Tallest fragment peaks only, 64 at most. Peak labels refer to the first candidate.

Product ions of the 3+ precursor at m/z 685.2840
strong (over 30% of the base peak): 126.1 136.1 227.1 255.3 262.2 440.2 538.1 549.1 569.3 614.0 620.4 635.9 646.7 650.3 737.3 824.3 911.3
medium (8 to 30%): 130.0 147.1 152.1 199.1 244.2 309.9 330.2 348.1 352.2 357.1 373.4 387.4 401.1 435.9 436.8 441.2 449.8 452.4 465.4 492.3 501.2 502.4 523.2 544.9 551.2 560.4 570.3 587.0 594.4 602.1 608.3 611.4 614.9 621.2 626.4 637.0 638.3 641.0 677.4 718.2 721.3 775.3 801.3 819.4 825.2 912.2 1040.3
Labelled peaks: 147.1 y1 +K; 262.2 y2 +D; 492.3 y4 +TE; 549.1 y5 +G; 650.3 y6 +T; 737.3 y7 +S; 824.3 y8 +S; 911.3 y9 +S; 1040.3 y10 +E; 569.3 y11++ +P; 244.2 b2 +SR; 357.1 b3 +L; 538.1 b4 +T(ph); 130.0 y1-NH3; 227.1 b2-NH3; 440.2 b4-H3PO4; 638.3 b6-H3PO4; 819.4 b7-H3PO4; 523.2 b9-H3PO4++; 441.2 b4-H3PO4 iso1; 825.2 y8 iso1; 912.2 y9 iso1
Proposed sequence: SRLT(ph)PTT(ph)PESSSTGTEDK [moderate]; else SRLT(ph)PT(ph)TPESSSTGTEDK [very weak]; else S(ph)RLTPTT(ph)PESSSTGTEDK [very weak]
From protein: Sequestosome-1 (Sqstm1, Q64337) | Residues: 266-283

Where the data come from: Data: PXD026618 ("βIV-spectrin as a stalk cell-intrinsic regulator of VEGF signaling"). The sample was prepared from Mus musculus. Sample conditions: material: endothelial cells; extract: phosphopeptide enrichment, TiO2. Run on Orbitrap Fusion Lumos. Expect fragment mass errors of up to 0.5 m/z.